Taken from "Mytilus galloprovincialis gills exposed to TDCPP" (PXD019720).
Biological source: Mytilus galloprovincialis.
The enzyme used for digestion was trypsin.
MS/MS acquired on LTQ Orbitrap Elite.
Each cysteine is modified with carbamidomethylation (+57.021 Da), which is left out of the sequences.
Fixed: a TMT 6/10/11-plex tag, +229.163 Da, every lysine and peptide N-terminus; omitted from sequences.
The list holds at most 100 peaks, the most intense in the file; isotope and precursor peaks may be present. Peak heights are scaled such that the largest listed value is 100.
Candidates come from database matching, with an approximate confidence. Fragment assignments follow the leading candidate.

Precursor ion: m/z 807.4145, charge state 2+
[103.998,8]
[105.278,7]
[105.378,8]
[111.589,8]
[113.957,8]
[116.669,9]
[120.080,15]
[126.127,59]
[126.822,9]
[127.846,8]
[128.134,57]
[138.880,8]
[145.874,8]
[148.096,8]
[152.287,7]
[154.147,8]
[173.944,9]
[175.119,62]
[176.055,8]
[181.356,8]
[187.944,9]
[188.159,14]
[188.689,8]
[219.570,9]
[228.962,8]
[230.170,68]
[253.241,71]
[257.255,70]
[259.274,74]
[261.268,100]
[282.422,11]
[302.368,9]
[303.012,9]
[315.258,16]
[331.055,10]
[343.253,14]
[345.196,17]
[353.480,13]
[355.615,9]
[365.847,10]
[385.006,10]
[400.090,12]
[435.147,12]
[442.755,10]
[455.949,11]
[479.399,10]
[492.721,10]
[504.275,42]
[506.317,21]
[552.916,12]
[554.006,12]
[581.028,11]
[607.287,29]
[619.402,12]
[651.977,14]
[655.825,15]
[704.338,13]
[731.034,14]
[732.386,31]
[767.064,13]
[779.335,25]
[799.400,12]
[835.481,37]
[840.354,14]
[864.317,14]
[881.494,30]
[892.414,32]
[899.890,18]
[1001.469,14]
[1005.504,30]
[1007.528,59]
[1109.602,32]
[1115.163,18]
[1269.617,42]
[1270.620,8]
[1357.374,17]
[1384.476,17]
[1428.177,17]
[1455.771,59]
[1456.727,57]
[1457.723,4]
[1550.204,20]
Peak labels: 230.170 (tag ion); 175.119 (y1+); 126.127 (reporter ion); 1007.528 (y9+); 128.134 (reporter ion); 504.275 (y9++); 1269.617 (y11+); 835.481 (y7+); 892.414 (b6+); 1005.504 (b7+); 607.287 (b3+); 779.335 (b5+); 345.196 (b1+); 120.080 (Imm-F); 435.147 (FN[Deamidated]GD internal); 1270.620 (y11+ M+1)
Match: DFN[Deamidated]GDLLVFMGR
ID confidence: very strong, 98%
Molecular formula: C70[13C]4H113N16[15N]O21S
Calculated mass: 1612.8122 Da
Precursor error: +1.4 ppm
Backbone bonds with an ion: 6 of 11
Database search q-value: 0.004
Neutral mass: 1612.814 Da
Stretches of unproven order: F2-N3, G4-D5, V8-G11